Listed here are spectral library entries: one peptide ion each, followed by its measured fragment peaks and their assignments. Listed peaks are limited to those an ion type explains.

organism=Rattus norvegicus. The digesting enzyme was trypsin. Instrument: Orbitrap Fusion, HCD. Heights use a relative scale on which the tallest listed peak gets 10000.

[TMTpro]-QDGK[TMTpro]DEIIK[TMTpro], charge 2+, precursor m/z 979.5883
305.21 <4554> [intact tag] / 433.27 <3405> [b1] / 451.32 <10000> [y1] / 548.30 <6814> [b2] / 564.40 <3825> [y2] / 576.83 <1373> [b5^2] / 677.49 <1427> [y3] / 697.89 <2092> [b7^2] /
705.94 <4431> [y7^2] / 806.53 <3315> [y4] / 971.08 <1521> [precursor-NH3^2] / 1152.65 <3940> [b5] / 1281.69 <3383> [b6] / 1394.78 <2214> [b7] / 1410.88 <1758> [y7] / 1507.86 <1819> [b8]
ID confidence: confident

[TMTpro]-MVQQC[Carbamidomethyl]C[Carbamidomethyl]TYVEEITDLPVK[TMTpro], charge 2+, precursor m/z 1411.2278
136.08 <729> [imm(Y)] / 305.21 <4668> [intact tag] / 330.17 <586> [internal ITD] / 408.26 <1438> [a1] / 436.25 <4961> [b1] / 451.32 <9214> [y1] / 507.33 <839> [a2] / 535.32 <3003> [b2] /
550.39 <652> [y2] / 647.44 <10000> [y3] / 663.38 <2791> [b3] / 760.52 <2854> [y4] / 791.44 <1212> [b4] / 923.47 <544> [a5] / 951.47 <813> [b5] / 1375.61 <540> [b8]
ID confidence: confident

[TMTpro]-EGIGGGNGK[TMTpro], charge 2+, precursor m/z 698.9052
305.21 <7248> [intact tag] / 406.26 <2459> [a1] / 434.26 <10000> [b1] / 451.32 <2816> [y1] / 491.28 <5341> [b2] / 508.34 <3210> [y2] / 576.37 <3715> [a3] / 604.36 <4915> [b3] /
661.38 <1449> [b4] / 679.41 <2010> [y4] / 689.90 <1360> [precursor-H2O^2] / 736.43 <2003> [y5] / 775.43 <1135> [b6] / 793.45 <8256> [y6] / 889.47 <1502> [b7] / 906.53 <1516> [y7] /
963.55 <5463> [y8]
ID confidence: confident

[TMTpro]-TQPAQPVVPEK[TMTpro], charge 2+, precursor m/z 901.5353
169.13 <319> [internal PV-CO] / 197.13 <414> [internal PV] / 296.20 <408> [internal PVV] / 297.16 <1515> [internal QPA] / 305.21 <976> [intact tag] / 378.27 <322> [a1] / 406.26 <2700> [b1] / 451.32 <2189> [y1] /
493.28 <425> [internal PAQPV] / 506.33 <809> [a2] / 516.31 <1111> [b2-H2O] / 534.32 <4707> [b2] / 580.36 <310> [y2] / 592.34 <434> [internal PAQPVV] / 631.37 <343> [b3] / 674.42 <489> [a4] /
677.41 <10000> [y3] / 702.41 <1757> [b4] / 776.48 <1653> [y4] / 802.47 <956> [a5] / 830.47 <3853> [b5] / 972.60 <2084> [y6] / 998.59 <276> [a7] / 1026.59 <1153> [b7] /
1083.64 <230> [y7-NH3] / 1125.66 <1087> [b8] / 1268.75 <392> [y9]
ID confidence: confident